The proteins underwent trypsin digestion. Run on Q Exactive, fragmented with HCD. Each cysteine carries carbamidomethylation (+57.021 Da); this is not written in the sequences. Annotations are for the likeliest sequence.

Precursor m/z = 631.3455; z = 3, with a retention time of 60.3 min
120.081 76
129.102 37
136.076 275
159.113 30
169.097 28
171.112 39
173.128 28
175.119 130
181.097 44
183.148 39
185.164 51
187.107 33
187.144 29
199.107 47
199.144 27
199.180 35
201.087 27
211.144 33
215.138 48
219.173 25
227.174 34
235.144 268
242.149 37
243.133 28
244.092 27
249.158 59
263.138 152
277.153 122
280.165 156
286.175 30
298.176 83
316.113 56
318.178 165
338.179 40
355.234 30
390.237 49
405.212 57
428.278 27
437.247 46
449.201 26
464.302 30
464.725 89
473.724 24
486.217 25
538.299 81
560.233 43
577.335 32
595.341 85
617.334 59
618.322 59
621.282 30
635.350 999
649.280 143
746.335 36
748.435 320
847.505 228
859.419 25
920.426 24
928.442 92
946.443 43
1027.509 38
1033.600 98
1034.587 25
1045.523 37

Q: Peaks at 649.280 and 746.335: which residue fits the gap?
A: The gap equals 97.055 and corresponds to proline (P), which has a residue mass of 97.053.

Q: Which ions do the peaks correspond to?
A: {"y(1) +R": 175.119, "y(2) +Y": 338.179, "y(3) +V": 437.247, "y(4) +T": 538.299, "y(5) +P": 635.350, "y(5) 2+": 318.178, "y(6) +L": 748.435, "y(7) +V": 847.505, "y(9) +SV": 1033.600, "b(2) +YV": 263.138, "b(6)": 649.280, "b(7) +P": 746.335, "b(8) +L": 859.419, "b(9) +S": 946.443, "b(10) +V": 1045.523, "y(5)-H2O": 617.334, "y(5)-NH3": 618.322, "b(5)-H2O": 560.233, "b(9)-H2O": 928.442, "b(10)-H2O": 1027.509, "a(2)": 235.144, "internal SV-CO": 159.113, "internal AP": 169.097, "internal VA": 171.112, "internal PT-H2O": 181.097, "internal PL-CO": 183.148, "internal SV": 187.107, "internal PT": 199.107, "internal VV": 199.144, "internal AE": 201.087, "internal PL": 211.144, "internal PLS-H2O": 280.165, "internal SVV": 286.175, "internal PLS": 298.176, "internal AED": 316.113, "imm Y": 136.076}

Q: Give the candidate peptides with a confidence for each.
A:
1. YVAEDAPLSVVLPTVYR (prob. 0.99)